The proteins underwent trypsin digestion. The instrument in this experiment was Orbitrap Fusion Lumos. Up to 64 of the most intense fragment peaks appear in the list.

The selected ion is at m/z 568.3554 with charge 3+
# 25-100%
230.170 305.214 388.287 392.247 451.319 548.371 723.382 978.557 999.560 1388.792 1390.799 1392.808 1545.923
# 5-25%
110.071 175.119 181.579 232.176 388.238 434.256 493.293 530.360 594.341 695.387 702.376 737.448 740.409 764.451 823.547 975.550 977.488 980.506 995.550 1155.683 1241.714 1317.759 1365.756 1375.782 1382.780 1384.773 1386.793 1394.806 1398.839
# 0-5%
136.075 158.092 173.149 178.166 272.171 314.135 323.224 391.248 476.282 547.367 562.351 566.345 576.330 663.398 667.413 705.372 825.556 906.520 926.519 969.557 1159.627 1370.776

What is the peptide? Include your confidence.
[+304.2071]-STTEK[+304.2071]PK[+304.2071]
Probability: 0.99

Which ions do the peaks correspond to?
548.371 [y2] | 305.214 [intact tag] | 723.382 [b4] | 392.247 [b1] | 451.319 [y1] | 1155.683 [b5] | 594.341 [b3] | 493.293 [b2] | 695.387 [a4] | 530.360 [y2-H2O] | 566.345 [a3] | 663.398 [internal TEK[+304.2071]] | 705.372 [b4-H2O] | 576.330 [b3-H2O] | 562.351 [prec-H2O(3+)]

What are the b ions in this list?
b1, b2, b3, b4 and b5.

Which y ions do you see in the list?
y1 and y2.

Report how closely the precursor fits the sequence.
Calc. m/z 568.3555, error -0.2 ppm.

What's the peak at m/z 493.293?
You are looking at b2 at m/z 493.293, which corresponds to the first 2 residues (ST), charge 1+.